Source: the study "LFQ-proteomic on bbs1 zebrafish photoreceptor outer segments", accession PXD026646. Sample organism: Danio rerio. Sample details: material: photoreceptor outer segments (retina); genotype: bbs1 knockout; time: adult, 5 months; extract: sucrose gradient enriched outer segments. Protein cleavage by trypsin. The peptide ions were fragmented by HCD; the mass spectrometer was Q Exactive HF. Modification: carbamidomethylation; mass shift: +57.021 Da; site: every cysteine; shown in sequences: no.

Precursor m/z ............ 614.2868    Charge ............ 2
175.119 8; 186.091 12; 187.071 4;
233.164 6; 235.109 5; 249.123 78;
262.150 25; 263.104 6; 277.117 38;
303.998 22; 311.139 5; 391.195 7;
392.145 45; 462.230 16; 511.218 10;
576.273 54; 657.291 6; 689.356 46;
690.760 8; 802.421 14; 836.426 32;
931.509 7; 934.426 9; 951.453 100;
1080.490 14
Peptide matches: {"FEDFLNAESR": "almost certain"}
Formula: C54H78N14O19; Calculated mass: 1226.5568 Da; Share of listed intensity explained: 84%; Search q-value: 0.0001; From protein: Septin (septin15, A0A8M9PMV4); Location: 163-172; Species: Danio rerio; Measured neutral mass: 1226.559 Da; Stretches of unproven order: none
Ions assigned: 951.453 y8, 249.123 a2, 576.273 y5, 689.356 y6, 392.145 b3, 277.117 b2, 836.426 y7, 262.150 y2, 462.230 y4, 1080.490 y9, 934.426 y8-NH3, 175.119 y1, 391.195 y3, 263.104 int. DF, 235.109 int. DF-CO